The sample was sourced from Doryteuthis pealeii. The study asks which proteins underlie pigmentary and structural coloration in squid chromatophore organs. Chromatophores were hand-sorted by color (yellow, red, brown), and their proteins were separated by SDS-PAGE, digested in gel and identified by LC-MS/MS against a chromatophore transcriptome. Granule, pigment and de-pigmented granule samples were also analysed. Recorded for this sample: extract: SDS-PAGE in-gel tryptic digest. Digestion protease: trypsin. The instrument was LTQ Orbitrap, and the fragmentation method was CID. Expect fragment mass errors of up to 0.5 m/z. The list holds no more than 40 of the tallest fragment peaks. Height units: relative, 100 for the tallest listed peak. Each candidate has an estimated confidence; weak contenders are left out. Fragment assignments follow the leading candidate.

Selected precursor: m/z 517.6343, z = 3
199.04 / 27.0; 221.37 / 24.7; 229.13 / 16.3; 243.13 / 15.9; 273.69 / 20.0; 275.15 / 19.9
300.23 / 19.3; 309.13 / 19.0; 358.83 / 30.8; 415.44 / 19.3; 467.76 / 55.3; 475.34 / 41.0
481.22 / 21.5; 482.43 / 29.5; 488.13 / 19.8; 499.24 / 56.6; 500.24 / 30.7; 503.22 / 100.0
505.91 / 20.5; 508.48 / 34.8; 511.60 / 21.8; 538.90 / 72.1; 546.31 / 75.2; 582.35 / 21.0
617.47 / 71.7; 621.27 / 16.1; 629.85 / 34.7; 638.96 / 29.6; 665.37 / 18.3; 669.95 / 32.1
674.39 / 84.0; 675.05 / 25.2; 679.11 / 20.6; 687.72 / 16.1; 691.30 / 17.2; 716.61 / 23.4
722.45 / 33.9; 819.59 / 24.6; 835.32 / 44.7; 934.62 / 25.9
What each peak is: y3 +AGK = 275.15; y5 +SL = 475.34; y6 +A = 546.31; y6²⁺ = 273.69; y7 +A = 617.47; y7²⁺ = 309.13; y8 +V = 716.61; y8²⁺ = 358.83; y9²⁺ +L = 415.44; y13²⁺ = 669.95; b6 = 722.45; b8 +LV = 934.62; b8²⁺ = 467.76; b9²⁺ +A = 503.22; b10²⁺ +A = 538.90; b11²⁺ +S = 582.35; b12²⁺ +L = 638.96; b13²⁺ +A = 674.39; y7-H2O²⁺ = 300.23; b12-H2O²⁺ = 629.85
Proposed sequence: VIQYFALVAASLAGK [confident, 99%]
Modifications: none
Formula: C74H119N17O19
Error: -3.7 ppm
Explained intensity: 62%
Bond coverage: 9 of 14
Observed mass: 1549.881 Da
Order not fixed by the main ion series: V1-I2, Q3-A6, G14-K15